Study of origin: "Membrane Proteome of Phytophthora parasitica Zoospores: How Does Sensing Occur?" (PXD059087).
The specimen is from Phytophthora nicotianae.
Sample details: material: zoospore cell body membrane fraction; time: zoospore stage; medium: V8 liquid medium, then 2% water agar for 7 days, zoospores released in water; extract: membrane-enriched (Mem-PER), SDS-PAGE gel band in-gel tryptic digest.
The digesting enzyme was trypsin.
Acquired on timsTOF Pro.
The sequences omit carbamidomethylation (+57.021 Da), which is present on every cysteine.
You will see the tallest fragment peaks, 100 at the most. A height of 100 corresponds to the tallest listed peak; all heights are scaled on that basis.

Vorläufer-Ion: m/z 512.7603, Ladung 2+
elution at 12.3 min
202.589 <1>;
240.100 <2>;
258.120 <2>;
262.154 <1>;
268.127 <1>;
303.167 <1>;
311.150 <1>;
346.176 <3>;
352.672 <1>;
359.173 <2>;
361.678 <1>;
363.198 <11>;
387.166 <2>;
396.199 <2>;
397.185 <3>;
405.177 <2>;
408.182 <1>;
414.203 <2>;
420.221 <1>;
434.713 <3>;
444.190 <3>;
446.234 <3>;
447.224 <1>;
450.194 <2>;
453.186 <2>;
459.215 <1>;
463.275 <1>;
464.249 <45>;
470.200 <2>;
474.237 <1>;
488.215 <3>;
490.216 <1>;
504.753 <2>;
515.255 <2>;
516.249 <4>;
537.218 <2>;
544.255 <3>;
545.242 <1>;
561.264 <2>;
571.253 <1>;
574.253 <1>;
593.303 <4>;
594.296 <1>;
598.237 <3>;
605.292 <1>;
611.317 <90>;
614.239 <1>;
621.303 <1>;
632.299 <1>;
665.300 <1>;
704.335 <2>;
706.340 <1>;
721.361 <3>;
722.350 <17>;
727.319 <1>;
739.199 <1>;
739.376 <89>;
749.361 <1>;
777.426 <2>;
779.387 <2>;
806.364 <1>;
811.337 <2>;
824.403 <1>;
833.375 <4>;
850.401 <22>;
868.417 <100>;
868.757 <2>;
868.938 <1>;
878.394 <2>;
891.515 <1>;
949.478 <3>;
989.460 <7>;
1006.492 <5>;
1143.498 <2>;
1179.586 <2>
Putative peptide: GVEQFTTSR
Certainty: 99%
Modified residues: none
Calculated monoisotopic mass: 1023.4985 Da
Error: +7.3 ppm
Intensity explained: 81%
Backbone bonds with an ion: 7 of 8
Precursor neutral mass: 1023.506 Da
Fragment ions: y2 = 262.154, b3-H2O = 268.127, y3-NH3 = 346.176, y6-NH3++ = 361.678, y3 = 363.198, int. EQF-H2O = 387.166, int. EQF = 405.177, b4 = 414.203, y7++ = 434.713, y4-H2O = 446.234, y4-NH3 = 447.224, y4 = 464.249, b5 = 561.264, y5-H2O = 593.303, y5-NH3 = 594.296, y5 = 611.317, y6-H2O = 721.361, y6-NH3 = 722.350, y6 = 739.376, b8-NH3 = 833.375, b8 = 850.401, y7 = 868.417, y8-H2O = 949.478